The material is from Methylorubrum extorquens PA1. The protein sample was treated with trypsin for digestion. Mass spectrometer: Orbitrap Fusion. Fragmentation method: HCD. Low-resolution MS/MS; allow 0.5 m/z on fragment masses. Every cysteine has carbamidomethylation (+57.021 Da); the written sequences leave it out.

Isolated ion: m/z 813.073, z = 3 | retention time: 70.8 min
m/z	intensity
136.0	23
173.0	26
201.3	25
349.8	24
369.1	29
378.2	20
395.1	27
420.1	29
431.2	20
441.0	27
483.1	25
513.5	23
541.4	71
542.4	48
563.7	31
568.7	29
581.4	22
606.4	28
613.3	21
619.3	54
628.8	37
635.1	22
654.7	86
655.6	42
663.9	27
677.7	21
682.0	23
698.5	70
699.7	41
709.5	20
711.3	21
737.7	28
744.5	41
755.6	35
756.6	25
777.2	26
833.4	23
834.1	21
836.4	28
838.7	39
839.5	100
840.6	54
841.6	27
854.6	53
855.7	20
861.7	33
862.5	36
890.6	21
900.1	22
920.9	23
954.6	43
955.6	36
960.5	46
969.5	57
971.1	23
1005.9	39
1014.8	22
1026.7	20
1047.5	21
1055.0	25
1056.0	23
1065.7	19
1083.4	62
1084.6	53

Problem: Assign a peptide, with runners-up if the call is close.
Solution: RGDVILTVDGQTVEDPEAFGYR
Assignment confidence: near certain, 99%
Runners-up: none

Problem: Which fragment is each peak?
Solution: y3 at 395.1, y5 at 613.3, y7 at 839.5, y8 at 954.6, y9 at 1083.4, y18^2+ at 1005.9, y19^2+ at 1055.0, b5 at 541.4, b7 at 755.6, b8 at 854.6, b9 at 969.5, b10 at 1026.7, b12^2+ at 628.8, y3-NH3 or b7^2+ at 378.2, immonium Y at 136.0, y7 isotope at 840.6, b8 isotope at 855.7, y9 isotope at 1084.6

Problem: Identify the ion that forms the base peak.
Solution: m/z 839.5 is identified as y7, representing the last 7 residues (PEAFGYR), charge 1+.

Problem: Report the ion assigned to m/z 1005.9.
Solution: At m/z 1005.9: y18^2+, corresponding to the last 18 residues (ILTVDGQTVEDPEAFGYR), charge 2+.

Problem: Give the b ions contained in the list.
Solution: b5, b7, b8, b9, b10 and b12.

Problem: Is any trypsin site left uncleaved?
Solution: The enzyme failed to cut after R1, giving a count of 1.